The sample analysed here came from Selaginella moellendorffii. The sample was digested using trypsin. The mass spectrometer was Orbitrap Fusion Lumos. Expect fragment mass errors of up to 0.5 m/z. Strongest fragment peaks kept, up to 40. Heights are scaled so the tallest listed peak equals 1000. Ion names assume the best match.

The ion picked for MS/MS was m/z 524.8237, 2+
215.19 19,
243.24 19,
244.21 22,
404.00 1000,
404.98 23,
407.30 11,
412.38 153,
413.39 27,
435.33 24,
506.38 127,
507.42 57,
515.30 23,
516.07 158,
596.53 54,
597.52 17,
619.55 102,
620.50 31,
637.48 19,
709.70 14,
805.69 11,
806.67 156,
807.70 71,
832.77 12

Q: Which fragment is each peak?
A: y(2) at 244.21, y(4) at 412.38, y(6) at 596.53, y(8) at 806.67, y(8)^2 at 404.00, b(2) at 243.24, b(6) at 637.48, b(8) at 805.69, b(4)-H2O at 435.33, b(5)-H2O at 506.38, b(6)-H2O at 619.55, p-H2O^2 at 516.07, y(4)+i at 413.39, y(6)+i at 597.52, y(8)+i at 807.70

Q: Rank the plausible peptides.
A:
* ELPLAIPAPK, 0.99